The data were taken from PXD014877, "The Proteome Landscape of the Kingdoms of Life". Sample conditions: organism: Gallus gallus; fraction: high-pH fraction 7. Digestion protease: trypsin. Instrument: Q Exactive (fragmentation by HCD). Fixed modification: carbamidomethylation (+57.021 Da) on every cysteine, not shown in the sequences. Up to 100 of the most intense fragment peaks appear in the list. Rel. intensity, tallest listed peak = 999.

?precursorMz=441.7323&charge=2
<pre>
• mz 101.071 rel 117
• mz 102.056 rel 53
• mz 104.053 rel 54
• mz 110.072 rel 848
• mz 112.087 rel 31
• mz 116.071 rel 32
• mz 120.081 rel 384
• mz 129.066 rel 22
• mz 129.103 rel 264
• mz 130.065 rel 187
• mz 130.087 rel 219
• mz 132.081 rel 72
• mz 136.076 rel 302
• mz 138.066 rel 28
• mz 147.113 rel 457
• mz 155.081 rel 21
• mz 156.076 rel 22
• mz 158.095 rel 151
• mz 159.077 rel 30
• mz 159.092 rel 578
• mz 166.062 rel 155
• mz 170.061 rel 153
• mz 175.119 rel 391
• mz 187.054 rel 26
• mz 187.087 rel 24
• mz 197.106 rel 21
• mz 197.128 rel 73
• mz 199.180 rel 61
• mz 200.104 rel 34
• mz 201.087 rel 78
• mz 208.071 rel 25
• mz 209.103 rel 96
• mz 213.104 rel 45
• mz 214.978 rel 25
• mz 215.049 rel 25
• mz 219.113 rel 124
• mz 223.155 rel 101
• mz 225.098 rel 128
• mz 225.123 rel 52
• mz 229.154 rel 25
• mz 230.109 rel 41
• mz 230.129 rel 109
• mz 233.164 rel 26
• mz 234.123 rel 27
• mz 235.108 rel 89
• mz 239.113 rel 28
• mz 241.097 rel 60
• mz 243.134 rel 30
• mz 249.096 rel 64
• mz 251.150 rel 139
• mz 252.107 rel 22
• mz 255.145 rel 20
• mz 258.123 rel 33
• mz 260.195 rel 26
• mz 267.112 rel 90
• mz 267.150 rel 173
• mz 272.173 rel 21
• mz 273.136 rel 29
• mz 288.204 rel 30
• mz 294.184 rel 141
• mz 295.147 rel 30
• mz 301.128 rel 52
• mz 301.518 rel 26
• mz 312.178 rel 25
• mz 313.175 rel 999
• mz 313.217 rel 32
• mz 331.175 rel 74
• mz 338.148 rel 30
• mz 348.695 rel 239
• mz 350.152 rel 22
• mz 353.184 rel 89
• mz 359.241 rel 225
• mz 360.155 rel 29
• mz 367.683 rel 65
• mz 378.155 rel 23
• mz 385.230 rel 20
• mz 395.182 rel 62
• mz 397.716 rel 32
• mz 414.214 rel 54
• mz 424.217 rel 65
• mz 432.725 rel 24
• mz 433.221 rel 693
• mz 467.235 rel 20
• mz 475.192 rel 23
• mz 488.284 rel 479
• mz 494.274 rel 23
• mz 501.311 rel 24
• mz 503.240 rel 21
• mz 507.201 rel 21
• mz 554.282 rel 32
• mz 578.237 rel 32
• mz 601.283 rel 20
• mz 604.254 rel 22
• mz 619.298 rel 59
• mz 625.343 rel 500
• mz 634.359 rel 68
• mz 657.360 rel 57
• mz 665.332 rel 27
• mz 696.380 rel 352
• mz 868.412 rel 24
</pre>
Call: WAHEALR
Conf.: good
Other possibilities: WAHEAIR [speculative]
The I/L forms fit the peaks equally well.
Theoretical neutral mass: 881.4508 Da
Matched intensity: 52%
Precursor neutral mass: 881.450 Da
Explained peaks under the best match: 102.056 is imm(E), 110.072 is imm(H), 112.087 is imm(R-NH3), 158.095 is y1-NH3, 159.092 is imm(W), 175.119 is y1, 201.087 is int(EA), 209.103 is int(AH), 230.129 is a2, 258.123 is b2, 288.204 is y2, 313.175 is y5++, 338.148 is int(AHE), 348.695 is y6++, 359.241 is y3, 395.182 is b3, 432.725 is prec-H2O++, 433.221 is prec-NH3++, 488.284 is y4, 625.343 is y5, 696.380 is y6